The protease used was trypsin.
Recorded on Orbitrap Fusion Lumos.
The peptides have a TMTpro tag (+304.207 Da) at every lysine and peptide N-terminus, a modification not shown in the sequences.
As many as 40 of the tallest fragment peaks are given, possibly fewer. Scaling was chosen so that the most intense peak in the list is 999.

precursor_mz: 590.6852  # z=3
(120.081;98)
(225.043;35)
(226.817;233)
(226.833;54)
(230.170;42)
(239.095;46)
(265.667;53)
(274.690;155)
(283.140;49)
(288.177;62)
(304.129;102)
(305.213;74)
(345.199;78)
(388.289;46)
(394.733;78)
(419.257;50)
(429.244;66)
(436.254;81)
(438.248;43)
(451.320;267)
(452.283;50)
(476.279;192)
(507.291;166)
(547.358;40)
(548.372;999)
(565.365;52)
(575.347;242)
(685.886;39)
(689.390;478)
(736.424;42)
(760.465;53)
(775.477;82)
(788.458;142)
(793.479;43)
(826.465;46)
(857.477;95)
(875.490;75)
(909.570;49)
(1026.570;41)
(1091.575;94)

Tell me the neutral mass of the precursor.
The calculation (m/z − 1.00728) × 3 returns 1769.034 Da.

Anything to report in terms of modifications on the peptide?
No modification to report.

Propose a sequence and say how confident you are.
NGVNVSFSIPK
Probability correct: 0.99

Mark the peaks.
451.320 y1, 548.372 y2, 274.690 y2(2+), 419.257 b1, 476.279 b2, 575.347 b3, 689.390 b4, 788.458 b5, 875.490 b6, 857.477 b6-18, 1091.575 b8-18, 760.465 a5, 120.081 Imm-F, 305.213 cleaved tag

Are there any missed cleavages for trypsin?
Missed sites: 0.

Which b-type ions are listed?
b1, b2, b3, b4, b5 and b6.

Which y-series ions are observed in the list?
y1 and y2.

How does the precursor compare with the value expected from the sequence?
The calculated m/z comes out at 590.6850, for an error of +0.3 ppm.